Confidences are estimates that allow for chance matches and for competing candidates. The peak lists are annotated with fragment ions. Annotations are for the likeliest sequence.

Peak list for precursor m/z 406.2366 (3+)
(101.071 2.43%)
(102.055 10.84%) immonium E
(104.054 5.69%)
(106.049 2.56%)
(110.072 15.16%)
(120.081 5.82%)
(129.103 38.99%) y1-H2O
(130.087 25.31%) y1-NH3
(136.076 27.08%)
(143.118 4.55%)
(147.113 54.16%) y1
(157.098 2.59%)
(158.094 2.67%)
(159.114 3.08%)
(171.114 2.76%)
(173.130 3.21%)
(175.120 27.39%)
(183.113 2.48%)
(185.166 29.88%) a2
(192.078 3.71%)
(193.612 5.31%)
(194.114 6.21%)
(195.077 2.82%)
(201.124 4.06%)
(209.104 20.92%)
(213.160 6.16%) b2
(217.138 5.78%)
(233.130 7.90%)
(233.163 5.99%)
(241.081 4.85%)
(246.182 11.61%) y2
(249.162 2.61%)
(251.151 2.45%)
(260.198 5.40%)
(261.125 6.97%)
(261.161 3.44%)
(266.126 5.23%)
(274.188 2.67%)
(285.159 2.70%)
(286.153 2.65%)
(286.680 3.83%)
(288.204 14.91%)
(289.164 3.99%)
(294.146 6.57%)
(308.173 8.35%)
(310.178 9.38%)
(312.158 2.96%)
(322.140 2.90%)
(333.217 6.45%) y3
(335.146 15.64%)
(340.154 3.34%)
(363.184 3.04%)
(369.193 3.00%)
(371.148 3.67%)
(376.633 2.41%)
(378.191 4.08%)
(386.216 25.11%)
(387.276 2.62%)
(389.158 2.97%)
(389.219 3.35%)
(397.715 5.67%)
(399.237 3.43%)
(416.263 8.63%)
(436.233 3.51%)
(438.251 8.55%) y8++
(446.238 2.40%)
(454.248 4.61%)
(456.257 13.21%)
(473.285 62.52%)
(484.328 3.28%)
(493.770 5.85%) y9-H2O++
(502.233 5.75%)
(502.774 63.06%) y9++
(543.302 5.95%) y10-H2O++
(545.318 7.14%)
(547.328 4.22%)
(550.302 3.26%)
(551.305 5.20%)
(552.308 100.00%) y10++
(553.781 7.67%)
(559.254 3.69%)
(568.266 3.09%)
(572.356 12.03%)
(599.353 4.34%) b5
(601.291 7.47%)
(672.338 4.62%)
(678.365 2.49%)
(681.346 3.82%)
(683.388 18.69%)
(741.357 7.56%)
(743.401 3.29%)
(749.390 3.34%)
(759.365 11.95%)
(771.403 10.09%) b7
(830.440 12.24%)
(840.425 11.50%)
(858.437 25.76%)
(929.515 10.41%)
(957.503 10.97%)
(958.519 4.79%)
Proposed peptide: IVERTDGLSVK, 0.99
Mods: none; Chemical formula: C52H93N15O18; Monoisotopic mass: 1215.6823 Da; Precursor mass error: +4.7 ppm; Matched intensity: 38%; From protein: Lipoprotein (DVU_0741, Q72E38); Protein positions: 142-152; Observed mass: 1215.688 Da; Residues the ladder does not order: R4-T5, D6-G7

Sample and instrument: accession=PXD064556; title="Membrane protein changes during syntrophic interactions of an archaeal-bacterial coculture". Species in the dataset: Nitratidesulfovibrio vulgaris str. Hildenborough and Methanococcus maripaludis S2. Recorded for this sample: material: whole cells; medium: CCMA medium, anaerobic, 37 °C; time: stationary phase. The proteins underwent trypsin digestion. Peptides were fragmented with HCD and the spectra were recorded on Orbitrap Exploris 480.